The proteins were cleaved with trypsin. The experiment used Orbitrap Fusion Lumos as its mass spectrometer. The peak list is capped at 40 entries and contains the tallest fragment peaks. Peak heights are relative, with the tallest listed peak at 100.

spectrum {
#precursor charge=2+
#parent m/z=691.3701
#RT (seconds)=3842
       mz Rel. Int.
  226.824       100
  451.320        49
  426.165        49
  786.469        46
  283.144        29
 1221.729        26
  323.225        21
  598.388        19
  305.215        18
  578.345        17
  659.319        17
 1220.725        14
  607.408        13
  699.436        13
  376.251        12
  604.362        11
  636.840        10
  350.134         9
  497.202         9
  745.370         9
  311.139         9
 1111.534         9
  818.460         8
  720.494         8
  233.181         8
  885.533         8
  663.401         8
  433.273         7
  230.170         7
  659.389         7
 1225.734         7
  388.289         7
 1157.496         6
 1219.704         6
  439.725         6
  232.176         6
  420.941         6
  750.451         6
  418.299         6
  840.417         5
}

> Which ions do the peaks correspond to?
y1 +K[+304.2071] 451.320
y2 +F 598.388
y3 +T 699.436
y4 +S 786.469
y5 +V 885.533
b2 +FY 311.139
b3 +D 426.165
b4 +A 497.202
a2 283.144
YDA internal 350.134
tag ion 305.215

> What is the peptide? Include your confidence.
1. FYDAVSTFK[+304.2071]	near certain, 99%

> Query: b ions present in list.
b2, b3 and b4.

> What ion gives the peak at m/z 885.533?
The identity of the m/z 885.533 peak is y5: the last 5 residues (VSTFK), charge 1+.

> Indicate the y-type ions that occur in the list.
y1, y2, y3, y4 and y5.

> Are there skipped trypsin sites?
None were missed.